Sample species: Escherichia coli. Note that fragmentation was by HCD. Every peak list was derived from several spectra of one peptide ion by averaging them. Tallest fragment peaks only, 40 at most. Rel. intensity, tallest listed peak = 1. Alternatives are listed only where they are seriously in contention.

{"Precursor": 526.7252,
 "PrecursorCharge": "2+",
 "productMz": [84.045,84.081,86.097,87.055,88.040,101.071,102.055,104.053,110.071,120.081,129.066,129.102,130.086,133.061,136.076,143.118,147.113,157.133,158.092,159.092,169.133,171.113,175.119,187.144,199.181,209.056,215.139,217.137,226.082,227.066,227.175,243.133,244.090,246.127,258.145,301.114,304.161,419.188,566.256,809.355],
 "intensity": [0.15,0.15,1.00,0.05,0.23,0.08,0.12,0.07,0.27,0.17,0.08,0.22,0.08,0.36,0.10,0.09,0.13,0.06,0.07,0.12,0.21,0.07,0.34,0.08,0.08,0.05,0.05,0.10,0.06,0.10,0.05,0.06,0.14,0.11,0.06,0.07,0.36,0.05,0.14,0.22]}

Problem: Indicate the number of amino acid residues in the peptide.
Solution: 8 amino acid residues.

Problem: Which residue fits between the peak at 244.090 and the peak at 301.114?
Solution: Measured gap 57.024 versus residue mass 57.021: a match to glycine (G).

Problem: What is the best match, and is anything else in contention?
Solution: DQGWFDER - confident

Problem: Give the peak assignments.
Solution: 175.119 [y1], 304.161 [y2], 419.188 [y3], 566.256 [y4], 809.355 [y6], 244.090 [b2], 301.114 [b3], 158.092 [y1-17], 226.082 [b2-18], 227.066 [b2-17], 88.040 [a1], 84.045 [imm E-18], 101.071 [imm Q], 102.055 [imm E], 120.081 [imm F], 159.092 [imm W]

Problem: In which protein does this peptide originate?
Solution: Single-stranded-DNA-specific exonuclease RecJ (recJ, P21893), residues 208 to 215.

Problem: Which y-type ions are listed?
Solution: y1, y2, y3, y4 and y6.